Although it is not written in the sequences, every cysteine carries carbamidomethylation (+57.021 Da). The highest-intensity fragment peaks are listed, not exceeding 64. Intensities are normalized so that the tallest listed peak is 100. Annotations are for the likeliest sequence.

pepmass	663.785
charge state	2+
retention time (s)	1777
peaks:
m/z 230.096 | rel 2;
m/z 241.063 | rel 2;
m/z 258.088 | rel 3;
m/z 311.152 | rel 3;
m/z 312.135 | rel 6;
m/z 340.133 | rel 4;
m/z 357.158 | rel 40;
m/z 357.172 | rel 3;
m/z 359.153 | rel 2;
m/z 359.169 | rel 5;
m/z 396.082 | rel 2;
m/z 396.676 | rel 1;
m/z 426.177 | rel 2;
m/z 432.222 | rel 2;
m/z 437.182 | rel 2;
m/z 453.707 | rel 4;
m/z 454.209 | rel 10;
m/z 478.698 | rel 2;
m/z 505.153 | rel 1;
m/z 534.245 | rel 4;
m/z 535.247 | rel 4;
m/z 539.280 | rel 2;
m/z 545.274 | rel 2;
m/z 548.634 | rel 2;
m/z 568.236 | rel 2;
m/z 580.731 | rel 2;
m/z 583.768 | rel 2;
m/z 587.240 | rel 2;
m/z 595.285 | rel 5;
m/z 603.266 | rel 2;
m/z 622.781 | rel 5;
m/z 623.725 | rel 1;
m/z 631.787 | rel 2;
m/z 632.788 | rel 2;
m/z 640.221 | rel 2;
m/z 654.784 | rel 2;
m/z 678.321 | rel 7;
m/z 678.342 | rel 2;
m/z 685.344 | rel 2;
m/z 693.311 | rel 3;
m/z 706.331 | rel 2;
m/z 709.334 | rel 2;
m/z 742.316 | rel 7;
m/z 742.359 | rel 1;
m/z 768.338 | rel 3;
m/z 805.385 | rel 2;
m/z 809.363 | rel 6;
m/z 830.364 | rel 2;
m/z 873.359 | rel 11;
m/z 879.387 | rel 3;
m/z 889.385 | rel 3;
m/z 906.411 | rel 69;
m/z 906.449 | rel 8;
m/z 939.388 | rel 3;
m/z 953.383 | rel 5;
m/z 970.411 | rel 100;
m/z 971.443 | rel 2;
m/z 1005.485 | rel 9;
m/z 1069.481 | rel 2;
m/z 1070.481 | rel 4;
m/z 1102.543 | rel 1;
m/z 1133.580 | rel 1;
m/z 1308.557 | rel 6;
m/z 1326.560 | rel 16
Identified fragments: 230.10 a2, 258.09 b2, 357.16 b3, 432.22 y3, 437.18 y6^2, 454.21 b4, 535.25 y8^2, 583.77 y9^2, 595.29 y4, 631.79 precursor-64^2, 654.78 precursor-18^2, 678.32 y5-64, 742.32 y5, 809.36 y6-64, 873.36 y6, 906.41 y7-64, 953.38 y7-17, 970.41 y7, 1005.49 y8-64, 1069.48 y8, 1326.56 precursor
Possible identities: {"CPVPMM[+15.9949]YQER": "98%"}
Formula: C55H87N15O17S3 | Monoisotopic mass: 1325.5567 Da | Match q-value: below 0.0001

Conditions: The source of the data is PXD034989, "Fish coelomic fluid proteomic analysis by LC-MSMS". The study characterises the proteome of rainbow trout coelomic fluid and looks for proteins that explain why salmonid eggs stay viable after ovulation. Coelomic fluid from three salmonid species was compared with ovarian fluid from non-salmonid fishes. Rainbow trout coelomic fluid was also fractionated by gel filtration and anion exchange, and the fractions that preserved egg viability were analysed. The enzyme used for digestion was trypsin. Mass spectrometer: timsTOF Pro.